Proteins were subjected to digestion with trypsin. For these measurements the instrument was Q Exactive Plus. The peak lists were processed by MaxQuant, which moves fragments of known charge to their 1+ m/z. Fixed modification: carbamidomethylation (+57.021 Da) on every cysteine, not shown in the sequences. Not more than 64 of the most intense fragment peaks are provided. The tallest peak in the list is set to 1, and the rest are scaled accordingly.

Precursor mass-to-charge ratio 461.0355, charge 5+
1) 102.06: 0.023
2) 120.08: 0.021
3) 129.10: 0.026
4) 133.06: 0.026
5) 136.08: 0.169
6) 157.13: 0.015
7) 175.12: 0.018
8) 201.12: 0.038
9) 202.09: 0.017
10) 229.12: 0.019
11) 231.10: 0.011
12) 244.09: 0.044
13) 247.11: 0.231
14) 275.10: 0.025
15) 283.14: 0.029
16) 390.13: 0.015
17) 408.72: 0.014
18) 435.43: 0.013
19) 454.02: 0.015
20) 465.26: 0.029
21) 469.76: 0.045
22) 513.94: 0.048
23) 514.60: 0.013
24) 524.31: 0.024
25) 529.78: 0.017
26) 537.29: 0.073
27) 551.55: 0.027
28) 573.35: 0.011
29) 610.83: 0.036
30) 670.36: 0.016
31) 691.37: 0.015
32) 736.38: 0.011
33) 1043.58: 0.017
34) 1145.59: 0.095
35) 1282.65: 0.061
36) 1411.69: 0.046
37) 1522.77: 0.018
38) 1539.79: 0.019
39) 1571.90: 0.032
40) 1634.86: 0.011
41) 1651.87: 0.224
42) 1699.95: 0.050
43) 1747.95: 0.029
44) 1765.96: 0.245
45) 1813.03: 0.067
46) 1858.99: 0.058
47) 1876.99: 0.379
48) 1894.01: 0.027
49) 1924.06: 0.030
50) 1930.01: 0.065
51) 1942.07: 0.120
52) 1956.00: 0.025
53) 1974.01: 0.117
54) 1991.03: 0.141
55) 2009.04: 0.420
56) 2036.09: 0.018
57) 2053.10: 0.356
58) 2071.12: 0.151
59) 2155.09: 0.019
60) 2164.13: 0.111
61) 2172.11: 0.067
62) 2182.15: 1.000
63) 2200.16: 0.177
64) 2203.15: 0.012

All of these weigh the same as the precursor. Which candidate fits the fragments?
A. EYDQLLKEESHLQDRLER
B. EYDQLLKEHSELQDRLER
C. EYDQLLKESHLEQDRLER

Answer: B

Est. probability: 99%
Annotation: 102.06 = a1 | 136.08 = immonium Y | 175.12 = y1 | 275.10 = b2-H2O | 390.13 = b3-H2O | 408.72 = y6²⁺ | 465.26 = y7²⁺ | 513.94 = y12³⁺ | 529.78 = y8²⁺ | 573.35 = y4 | 670.36 = y16³⁺ | 1145.59 = y9 | 1282.65 = y10 | 1411.69 = y11 | 1522.77 = y12-NH3 | 1539.79 = y12 | 1634.86 = y13-H2O | 1747.95 = y14-H2O | 1765.96 = y14 | 1876.99 = y15-NH3 | 1894.01 = y15 | 1991.03 = y16-H2O | 2009.04 = y16 | 2155.09 = y17-NH3 | 2172.11 = y17